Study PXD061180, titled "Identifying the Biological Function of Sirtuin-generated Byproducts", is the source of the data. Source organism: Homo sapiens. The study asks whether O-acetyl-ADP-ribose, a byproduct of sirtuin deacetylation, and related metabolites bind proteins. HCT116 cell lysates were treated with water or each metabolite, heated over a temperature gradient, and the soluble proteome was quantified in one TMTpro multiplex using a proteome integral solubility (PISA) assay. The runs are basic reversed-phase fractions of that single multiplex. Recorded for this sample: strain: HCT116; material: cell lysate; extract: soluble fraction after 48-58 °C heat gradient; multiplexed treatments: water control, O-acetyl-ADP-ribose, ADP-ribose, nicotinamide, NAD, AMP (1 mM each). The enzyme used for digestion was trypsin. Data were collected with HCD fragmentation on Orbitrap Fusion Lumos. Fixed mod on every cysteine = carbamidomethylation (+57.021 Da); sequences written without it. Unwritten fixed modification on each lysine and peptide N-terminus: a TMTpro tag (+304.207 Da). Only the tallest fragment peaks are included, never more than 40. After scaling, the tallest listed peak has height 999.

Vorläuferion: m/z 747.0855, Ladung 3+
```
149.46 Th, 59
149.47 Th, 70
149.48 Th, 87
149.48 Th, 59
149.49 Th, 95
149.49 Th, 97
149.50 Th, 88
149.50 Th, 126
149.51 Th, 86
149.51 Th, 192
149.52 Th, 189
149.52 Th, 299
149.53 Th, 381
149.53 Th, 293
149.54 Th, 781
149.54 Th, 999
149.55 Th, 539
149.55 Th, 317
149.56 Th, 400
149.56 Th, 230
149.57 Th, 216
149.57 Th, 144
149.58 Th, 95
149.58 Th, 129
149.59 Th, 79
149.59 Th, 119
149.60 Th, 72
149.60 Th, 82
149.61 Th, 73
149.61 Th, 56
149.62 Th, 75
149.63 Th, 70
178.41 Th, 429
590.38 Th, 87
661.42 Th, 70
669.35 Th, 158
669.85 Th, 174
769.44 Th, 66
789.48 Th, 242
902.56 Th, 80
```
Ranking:
  SVVAQIPPATSN(deam)GSSSK [uncertain, 60%]
Neutral mass: 2238.235 Da
Fragment assignments:
```
149.46 Th, 59 "n/a"
149.47 Th, 70 "n/a"
149.48 Th, 87 "n/a"
149.48 Th, 59 "n/a"
149.49 Th, 95 "n/a"
149.49 Th, 97 "n/a"
149.50 Th, 88 "n/a"
149.50 Th, 126 "n/a"
149.51 Th, 86 "n/a"
149.51 Th, 192 "n/a"
149.52 Th, 189 "n/a"
149.52 Th, 299 "n/a"
149.53 Th, 381 "n/a"
149.53 Th, 293 "n/a"
149.54 Th, 781 "n/a"
149.54 Th, 999 "n/a"
149.55 Th, 539 "n/a"
149.55 Th, 317 "n/a"
149.56 Th, 400 "n/a"
149.56 Th, 230 "n/a"
149.57 Th, 216 "n/a"
149.57 Th, 144 "n/a"
149.58 Th, 95 "n/a"
149.58 Th, 129 "n/a"
149.59 Th, 79 "n/a"
149.59 Th, 119 "n/a"
149.60 Th, 72 "n/a"
149.60 Th, 82 "n/a"
149.61 Th, 73 "n/a"
149.61 Th, 56 "n/a"
149.62 Th, 75 "n/a"
149.63 Th, 70 "n/a"
178.41 Th, 429 "n/a"
590.38 Th, 87 "b3"
661.42 Th, 70 "b4"
669.35 Th, 158 "y11^2+"
669.85 Th, 174 "y11^2+ isotope"
769.44 Th, 66 "y5"
789.48 Th, 242 "b5"
902.56 Th, 80 "b6"
```